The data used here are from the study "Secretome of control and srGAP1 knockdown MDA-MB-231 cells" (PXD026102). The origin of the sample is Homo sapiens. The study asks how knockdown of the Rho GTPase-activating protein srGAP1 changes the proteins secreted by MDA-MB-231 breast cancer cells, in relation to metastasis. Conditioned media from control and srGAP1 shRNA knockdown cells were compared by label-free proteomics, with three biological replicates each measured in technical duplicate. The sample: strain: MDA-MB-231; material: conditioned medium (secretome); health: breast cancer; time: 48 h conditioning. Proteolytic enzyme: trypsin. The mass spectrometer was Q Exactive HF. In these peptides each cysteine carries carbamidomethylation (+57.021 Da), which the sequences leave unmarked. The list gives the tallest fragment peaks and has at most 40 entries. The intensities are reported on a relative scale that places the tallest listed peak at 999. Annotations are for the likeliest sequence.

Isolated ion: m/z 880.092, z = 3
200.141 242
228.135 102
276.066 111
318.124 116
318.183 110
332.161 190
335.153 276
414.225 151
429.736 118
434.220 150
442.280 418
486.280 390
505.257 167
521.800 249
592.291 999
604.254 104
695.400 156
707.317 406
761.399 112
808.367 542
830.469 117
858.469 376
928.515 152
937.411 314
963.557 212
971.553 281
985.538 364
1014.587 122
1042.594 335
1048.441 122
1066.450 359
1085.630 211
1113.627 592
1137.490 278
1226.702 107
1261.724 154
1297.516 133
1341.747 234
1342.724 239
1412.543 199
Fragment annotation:
| m/z | ion |
|---|---|
| 335.153 | y2+ |
| 434.220 | y3+ |
| 505.257 | y4+ |
| 592.291 | y5+ |
| 707.317 | y6+ |
| 808.367 | y7+ |
| 937.411 | y8+ |
| 1066.450 | y9+ |
| 1137.490 | y10+ |
| 1297.516 | y11+ |
| 1412.543 | y12+ |
| 414.225 | b3+ |
| 695.400 | b6+ |
| 858.469 | b7+ |
| 429.736 | b7++ |
| 971.553 | b8+ |
| 486.280 | b8++ |
| 1042.594 | b9+ |
| 521.800 | b9++ |
| 1113.627 | b10+ |
| 1226.702 | b11+ |
| 1341.747 | b12+ |
| 318.124 | y2-NH3+ |
| 1048.441 | y9-H2O+ |
| 830.469 | a7+ |
| 1014.587 | a9+ |
| 1085.630 | a10+ |
| 276.066 | int. DC |
Likeliest peptide: AWRPALYLAALDCAEETN(+0.98)SAVCR
Chance of being right: 99%
Mods: deamidation on N18 | Elemental formula: C113H176N32O37S2 | Theoretical neutral mass: 2637.2316 Da | Species: Homo sapiens | Measured neutral mass: 2637.254 Da | Stretches of unproven order: A1-R3, P4-L6, C22-R23